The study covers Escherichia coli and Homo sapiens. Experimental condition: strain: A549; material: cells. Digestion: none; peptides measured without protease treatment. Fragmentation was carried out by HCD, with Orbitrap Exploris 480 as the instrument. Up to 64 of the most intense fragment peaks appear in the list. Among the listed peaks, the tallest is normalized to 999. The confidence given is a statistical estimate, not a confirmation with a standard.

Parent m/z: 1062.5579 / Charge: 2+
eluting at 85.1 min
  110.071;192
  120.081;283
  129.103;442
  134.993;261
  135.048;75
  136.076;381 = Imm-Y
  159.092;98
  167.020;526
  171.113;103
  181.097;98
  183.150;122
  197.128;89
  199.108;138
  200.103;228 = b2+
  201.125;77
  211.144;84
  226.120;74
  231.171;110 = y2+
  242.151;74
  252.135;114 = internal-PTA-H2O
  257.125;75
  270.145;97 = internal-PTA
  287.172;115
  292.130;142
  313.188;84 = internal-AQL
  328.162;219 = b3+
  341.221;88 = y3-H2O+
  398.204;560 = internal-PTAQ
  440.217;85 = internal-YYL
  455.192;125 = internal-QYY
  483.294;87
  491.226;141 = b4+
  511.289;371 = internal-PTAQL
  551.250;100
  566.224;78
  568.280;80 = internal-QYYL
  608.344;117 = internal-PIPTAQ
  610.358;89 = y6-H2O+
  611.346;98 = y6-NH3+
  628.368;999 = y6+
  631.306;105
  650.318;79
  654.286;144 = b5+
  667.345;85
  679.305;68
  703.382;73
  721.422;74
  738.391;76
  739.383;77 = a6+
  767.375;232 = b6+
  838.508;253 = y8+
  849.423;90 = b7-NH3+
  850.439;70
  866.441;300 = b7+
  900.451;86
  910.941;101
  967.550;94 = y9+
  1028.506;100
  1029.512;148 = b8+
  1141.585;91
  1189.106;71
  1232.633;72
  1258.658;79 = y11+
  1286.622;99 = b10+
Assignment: AQQYYLVYQEPIPTAQLV
Confidence: 99%
Elemental formula: C100H150N22O29
Calculated monoisotopic mass: 2123.0939 Da
Bond coverage: 11 of 17
Source protein: Proteasome subunit alpha type-2 (PSMA2, P25787)
Location: 94-111
Species: Homo sapiens
Measured neutral mass: 2123.101 Da